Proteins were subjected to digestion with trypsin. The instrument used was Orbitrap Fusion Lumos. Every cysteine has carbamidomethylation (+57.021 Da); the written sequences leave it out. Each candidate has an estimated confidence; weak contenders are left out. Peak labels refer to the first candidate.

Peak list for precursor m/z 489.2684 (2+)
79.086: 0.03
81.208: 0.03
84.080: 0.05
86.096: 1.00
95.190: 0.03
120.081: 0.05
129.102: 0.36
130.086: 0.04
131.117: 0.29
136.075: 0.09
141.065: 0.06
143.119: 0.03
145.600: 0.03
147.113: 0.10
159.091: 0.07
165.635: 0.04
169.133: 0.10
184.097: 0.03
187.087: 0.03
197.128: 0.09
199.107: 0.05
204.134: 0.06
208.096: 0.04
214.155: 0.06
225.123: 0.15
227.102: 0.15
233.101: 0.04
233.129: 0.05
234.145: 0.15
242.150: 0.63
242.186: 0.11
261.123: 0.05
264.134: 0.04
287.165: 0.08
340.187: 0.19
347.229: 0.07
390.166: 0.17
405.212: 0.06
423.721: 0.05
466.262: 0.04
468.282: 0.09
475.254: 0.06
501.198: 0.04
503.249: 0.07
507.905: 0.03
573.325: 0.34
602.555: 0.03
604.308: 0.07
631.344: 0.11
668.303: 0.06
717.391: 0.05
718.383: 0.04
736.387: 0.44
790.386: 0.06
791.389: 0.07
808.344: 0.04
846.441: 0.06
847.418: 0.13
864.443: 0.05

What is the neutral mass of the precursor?
By the relation M = (m/z − 1.00728) × 2, M is 976.522 Da.

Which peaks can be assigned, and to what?
234.145 y2 +KS; 347.229 y3 +L; 573.325 y5 +PE; 287.165 y5++; 736.387 y6 +Y; 864.443 y7 +Q; 242.150 b2 +IQ; 405.212 b3 +Y; 718.383 y6-H2O; 846.441 y7-H2O; 847.418 y7-NH3; 423.721 y7-H2O++; 225.123 b2-NH3; 214.155 a2; 199.107 int(PE-CO); 227.102 int(PE); 233.129 int(YP-CO); 242.186 int(LK); 261.123 int(YP); 340.187 int(PEL); 390.166 int(YPE); 468.282 int(PELK); 503.249 int(YPEL); 84.080 imm. K-NH3; 86.096 imm. L/I; 136.075 imm. Y

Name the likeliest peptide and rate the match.
1) IQYPELKS (prob. 99%)

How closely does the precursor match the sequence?
Theoretical m/z = 489.2687, thus error = -0.7 ppm.